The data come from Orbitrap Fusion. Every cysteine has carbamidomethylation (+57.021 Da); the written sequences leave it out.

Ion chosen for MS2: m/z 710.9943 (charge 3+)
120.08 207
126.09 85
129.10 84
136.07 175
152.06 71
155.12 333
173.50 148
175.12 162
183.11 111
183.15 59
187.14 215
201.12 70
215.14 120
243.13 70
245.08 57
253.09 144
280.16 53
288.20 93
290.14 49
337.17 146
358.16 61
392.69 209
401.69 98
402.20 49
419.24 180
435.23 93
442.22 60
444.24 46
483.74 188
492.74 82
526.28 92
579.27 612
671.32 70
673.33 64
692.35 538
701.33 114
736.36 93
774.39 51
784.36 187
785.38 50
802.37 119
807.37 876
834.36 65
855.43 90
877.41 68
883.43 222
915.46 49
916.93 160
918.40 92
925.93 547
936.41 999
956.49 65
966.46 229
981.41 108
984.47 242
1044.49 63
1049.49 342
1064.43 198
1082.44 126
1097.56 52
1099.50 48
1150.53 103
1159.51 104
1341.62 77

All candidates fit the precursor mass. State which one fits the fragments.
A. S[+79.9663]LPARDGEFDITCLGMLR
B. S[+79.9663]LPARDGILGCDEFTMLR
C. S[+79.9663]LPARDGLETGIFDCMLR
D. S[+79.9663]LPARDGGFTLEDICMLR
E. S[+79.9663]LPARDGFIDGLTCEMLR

D (S[+79.9663]LPARDGGFTLEDICMLR). Ion matches (b and y): 5 for A, 5 for B, 7 for C, 15 for D and 5 for E.

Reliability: very high
Ion assignments: immonium F = 120.08, y1 = 175.12, b2-98 = 183.11, internal-TL-28 = 187.14, internal-TL = 215.14, internal-LE = 243.13, internal-ED = 245.08, a2 = 253.09, b3-98 = 280.16, y2 = 288.20, y4^2 = 290.14, internal-LED = 358.16, y3-17 = 402.20, y3 = 419.24, b9-98^2 = 442.22, b10-98^2 = 492.74, y4 = 579.27, b13-98^2 = 671.32, y5 = 692.35, b8-98 = 736.36, y6 = 807.37, b8 = 834.36, y15^2 = 877.41, b9-98 = 883.43, y16-18^2 = 916.93, y7-18 = 918.40, y16^2 = 925.93, y7 = 936.41, b9 = 981.41, b10-98 = 984.47, y8 = 1049.49, b10-18 = 1064.43, b10 = 1082.44, b11-98 = 1097.56, y9 = 1150.53, b13-98 = 1341.62